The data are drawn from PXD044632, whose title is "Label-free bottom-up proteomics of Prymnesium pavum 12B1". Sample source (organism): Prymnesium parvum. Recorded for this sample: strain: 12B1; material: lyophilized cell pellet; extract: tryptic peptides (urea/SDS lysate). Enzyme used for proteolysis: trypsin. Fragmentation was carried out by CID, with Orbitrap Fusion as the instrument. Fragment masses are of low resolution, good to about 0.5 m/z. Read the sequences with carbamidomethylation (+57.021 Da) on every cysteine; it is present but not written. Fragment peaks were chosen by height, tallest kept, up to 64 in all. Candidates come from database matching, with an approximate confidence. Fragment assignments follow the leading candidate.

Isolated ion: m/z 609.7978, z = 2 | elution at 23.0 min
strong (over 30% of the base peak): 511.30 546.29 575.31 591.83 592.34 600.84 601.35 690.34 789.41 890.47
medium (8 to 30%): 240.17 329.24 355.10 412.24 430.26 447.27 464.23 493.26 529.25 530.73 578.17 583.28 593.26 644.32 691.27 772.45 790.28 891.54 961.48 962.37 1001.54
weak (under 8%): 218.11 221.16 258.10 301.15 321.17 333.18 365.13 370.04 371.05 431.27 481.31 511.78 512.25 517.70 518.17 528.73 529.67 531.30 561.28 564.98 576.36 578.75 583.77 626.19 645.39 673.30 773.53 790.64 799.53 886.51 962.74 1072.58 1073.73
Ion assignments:
y2 218.11
y3 333.18
y4 447.27
y5 518.17
y6 575.31
y7 690.34
y8 789.41
y9 890.47
y10 961.48
y10^2 481.31
y11^2 530.73
b3 258.10
b4 329.24
b5 430.26
b6 529.25
b7 644.32
b9 772.45
b10 886.51
b11 1001.54
b12 1072.58
b3-18 240.17
b5-18 412.24
b6-18 511.30
a4 301.15
precursor-18^2 600.84
b5 13C 431.27
y6 13C 576.36
b7 13C 645.39
y7 13C 691.27
b9 13C 773.53
y8 13C 790.28
y9 13C 891.54
y10 13C 962.37
b12 13C 1073.73
Interpretation: GTVATVDGANDAK (prob. 0.99)
Modified residues: none
Chemical formula: C49H83N15O21
Calculated mass: 1217.5888 Da
Share of listed intensity explained: 59%